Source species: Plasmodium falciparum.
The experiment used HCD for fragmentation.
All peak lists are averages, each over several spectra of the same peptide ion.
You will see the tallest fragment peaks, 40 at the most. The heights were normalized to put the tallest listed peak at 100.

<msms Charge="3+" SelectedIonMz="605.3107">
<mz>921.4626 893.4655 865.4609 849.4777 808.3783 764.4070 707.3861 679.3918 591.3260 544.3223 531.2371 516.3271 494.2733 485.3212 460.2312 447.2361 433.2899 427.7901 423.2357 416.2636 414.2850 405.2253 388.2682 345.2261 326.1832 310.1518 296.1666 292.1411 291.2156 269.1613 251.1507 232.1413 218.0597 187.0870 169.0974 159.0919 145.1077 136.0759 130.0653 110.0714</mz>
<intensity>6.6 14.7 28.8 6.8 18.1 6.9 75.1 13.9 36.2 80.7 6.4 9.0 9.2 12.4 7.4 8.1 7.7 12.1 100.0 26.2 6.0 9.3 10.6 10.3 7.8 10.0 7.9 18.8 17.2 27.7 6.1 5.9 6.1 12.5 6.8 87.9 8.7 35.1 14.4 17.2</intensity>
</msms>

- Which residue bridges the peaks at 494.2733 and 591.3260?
  With a residue mass of 97.0528, proline (P) matches the gap of 97.0527.

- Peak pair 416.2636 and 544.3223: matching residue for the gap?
  gap=128.0587; residue=glutamine (Q); residue mass=128.0586

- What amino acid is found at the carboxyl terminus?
  Leucine or isoleucine (L/I).

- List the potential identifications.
  [iTRAQ4plex]-SIAQYWLGC[Carbamidomethyl]PAPGHL, probability 0.99

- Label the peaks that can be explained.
  y4 = 423.2357, Imm-W = 159.0919, b4 = 544.3223, b5 = 707.3861, y6 = 591.3260, Imm-Y = 136.0759, a6 = 865.4609, y2 = 269.1613, b3 = 416.2636, internal-PGH = 292.1411, y8 = 808.3783, Imm-H = 110.0714, b6 = 893.4655, a5 = 679.3918, a3 = 388.2682, b2 = 345.2261, y4-H2O = 405.2253, y5 = 494.2733, a4 = 516.3271, cleaved tag = 145.1077, y6^2 = 296.1666, y3 = 326.1832, internal-PAPGH = 460.2312, internal-PA = 169.0974, y9 = 921.4626, y2-H2O = 251.1507, internal-GC[Carbamidomethyl] = 218.0597, b1 = 232.1413

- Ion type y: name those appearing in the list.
  y2, y3, y4, y5, y6, y8 and y9.